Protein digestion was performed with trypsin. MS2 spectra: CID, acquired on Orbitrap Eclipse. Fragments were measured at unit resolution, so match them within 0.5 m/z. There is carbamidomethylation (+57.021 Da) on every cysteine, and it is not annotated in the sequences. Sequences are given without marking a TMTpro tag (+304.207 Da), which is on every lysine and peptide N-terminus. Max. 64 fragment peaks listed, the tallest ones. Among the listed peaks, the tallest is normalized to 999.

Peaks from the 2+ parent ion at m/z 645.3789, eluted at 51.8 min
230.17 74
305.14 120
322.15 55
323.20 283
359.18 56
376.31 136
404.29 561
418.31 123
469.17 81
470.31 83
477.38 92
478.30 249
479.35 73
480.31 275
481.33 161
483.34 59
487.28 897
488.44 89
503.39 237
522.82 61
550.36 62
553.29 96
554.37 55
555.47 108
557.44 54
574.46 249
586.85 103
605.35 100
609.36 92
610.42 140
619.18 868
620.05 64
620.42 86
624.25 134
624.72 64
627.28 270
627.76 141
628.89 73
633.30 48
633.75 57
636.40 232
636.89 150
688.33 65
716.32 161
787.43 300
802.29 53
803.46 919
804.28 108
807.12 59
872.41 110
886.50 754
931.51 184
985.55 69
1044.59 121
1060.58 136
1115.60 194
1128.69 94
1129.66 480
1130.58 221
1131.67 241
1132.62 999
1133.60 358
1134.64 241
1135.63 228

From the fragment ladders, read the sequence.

The precursor at m/z 645.3789, charge 2+, has a neutral mass of 1288.743 Da.

y ladder, read from the C-terminal end, beginning with water plus a proton (19.018):
y? 359.18: +340.16 = a gap of unknown composition
y? 487.28: +128.10 = Q
y? 716.32: +229.04 = a gap that may be D + N, or Q + T (this step gives no order)
y? 787.43: +71.11 = A
y? 886.50: +99.07 = V
From the end of the y ladder to the whole peptide (MH+): 403.25 = V with the terminal +304.21

b-ion series, N-terminus onward, starting at 1.007 (a proton):
b1 404.29: +403.28 = V with the terminal +304.21
b2 503.39: +99.10 = V
b3 574.46: +71.07 = A
b? 688.33: +113.87 = maybe N, or G + G
b? 803.46: +115.13 = D
b? 931.51: +128.05 = Q
b? 1044.59: +113.08 = L/I
b? 1115.60: +71.01 = A
From the last b ion to the whole peptide (MH+, less water): 156.14 = R

These steps get as far as VVA<113.87>DQLAR, leaving the gaps open. L is written for L/I.

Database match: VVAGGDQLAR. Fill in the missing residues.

113.87 = GG (calculated 114.043)
The peptide's calculated mass is 1288.742 Da.

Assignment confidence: 99%
Explained peaks: 359.18 y(3); 376.31 a(1); 404.29 b(1); 470.31 y(4)-NH3; 487.28 y(4); 488.44 y(4) isotope; 503.39 b(2); 557.44 b(3)-NH3; 574.46 b(3); 636.40 parent-H2O++; 688.33 b(5); 716.32 y(7); 787.43 y(8); 803.46 b(6); 804.28 b(6) isotope; 886.50 y(9); 931.51 b(7); 1044.59 b(8); 1115.60 b(9)